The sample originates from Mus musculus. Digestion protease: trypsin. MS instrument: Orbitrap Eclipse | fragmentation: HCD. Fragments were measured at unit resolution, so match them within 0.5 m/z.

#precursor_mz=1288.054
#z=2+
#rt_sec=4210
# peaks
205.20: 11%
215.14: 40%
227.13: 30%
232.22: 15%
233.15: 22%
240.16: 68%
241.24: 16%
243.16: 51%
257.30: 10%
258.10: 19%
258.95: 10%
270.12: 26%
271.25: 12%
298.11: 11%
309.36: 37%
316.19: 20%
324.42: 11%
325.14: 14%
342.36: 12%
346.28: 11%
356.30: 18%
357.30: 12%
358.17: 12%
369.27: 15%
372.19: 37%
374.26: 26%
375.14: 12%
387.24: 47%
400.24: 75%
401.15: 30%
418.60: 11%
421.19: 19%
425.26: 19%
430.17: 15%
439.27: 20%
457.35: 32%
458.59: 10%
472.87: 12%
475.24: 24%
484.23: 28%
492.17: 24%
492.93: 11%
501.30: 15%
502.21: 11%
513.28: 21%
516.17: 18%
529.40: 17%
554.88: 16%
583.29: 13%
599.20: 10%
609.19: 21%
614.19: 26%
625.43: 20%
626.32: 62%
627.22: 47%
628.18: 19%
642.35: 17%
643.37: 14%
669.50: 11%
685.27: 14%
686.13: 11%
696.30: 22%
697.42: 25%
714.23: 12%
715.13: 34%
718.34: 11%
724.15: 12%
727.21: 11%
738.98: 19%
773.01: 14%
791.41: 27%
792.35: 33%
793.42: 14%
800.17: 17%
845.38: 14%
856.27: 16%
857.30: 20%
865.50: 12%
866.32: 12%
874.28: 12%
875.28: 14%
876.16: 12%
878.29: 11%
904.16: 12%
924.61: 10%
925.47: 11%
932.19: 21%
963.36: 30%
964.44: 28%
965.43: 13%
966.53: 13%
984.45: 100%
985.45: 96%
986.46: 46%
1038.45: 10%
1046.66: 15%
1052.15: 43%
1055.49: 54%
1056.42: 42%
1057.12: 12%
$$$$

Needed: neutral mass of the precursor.
Evaluating 2 × (m/z − 1.00728) gives 2574.093 Da.

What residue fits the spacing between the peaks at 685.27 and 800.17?
Peak-to-peak difference 114.90; matches aspartate (D), residue mass 115.03.

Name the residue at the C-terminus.
L/I, that is, leucine or isoleucine.

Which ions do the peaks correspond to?
513.28 y4
685.27 y6 +GD
800.17 y7 +D
984.45 y9 +PS
1055.49 y10 +A
243.16 b2 +EL
374.26 b3 +M
475.24 b4 +T
714.23 b7 +PAA
874.28 b8 +C(+57.02)
356.30 b3-18
457.35 b4-18
625.43 b6-18
696.30 b7-18
215.14 a2
346.28 a3
1056.42 y10 13C

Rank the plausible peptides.
ELMTPAAC(+57.02)PEPPPEAPSDGDHDEL (99%)

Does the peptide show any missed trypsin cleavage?
Zero.

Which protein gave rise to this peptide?
Glucosidase 2 subunit beta (Prkcsh, O08795), residues 498 to 521.